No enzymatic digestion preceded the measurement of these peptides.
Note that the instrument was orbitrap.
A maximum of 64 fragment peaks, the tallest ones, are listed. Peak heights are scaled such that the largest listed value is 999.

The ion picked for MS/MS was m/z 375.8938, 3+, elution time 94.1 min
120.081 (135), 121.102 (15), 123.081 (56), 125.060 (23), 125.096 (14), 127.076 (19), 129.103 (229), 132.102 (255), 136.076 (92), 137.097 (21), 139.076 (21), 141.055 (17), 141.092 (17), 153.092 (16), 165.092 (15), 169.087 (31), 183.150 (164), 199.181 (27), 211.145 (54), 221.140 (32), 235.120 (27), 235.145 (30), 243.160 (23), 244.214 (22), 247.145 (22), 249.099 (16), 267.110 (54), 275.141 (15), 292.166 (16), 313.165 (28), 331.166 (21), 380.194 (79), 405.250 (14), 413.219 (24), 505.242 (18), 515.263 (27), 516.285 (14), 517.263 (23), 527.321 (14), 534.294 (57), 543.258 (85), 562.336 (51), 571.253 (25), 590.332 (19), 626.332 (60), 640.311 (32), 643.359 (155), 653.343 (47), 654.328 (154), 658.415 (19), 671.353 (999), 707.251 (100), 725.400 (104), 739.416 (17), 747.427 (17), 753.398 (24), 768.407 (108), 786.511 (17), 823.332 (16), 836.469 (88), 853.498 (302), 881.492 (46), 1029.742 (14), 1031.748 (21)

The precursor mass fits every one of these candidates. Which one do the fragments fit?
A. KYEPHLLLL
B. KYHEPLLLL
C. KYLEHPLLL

Candidate C, KYLEHPLLL. A count of matched b and y ions gives 4 for A, 4 for B and 7 for C.

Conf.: 99%
Peak assignments: 132.10 -> y1 | 136.08 -> imm Y | 183.15 -> int PL-CO | 211.15 -> int PL | 235.12 -> int HP | 249.10 -> int EH-H2O | 267.11 -> int EH | 275.14 -> b2-NH3 | 292.17 -> b2 | 380.19 -> int LEH | 405.25 -> b3 | 516.29 -> b4-H2O | 517.26 -> b4-NH3 | 534.29 -> b4 | 543.26 -> int YLEH | 643.36 -> a5 | 653.34 -> b5-H2O | 654.33 -> b5-NH3 | 671.35 -> b5 | 768.41 -> b6 | 853.50 -> a7 | 881.49 -> b7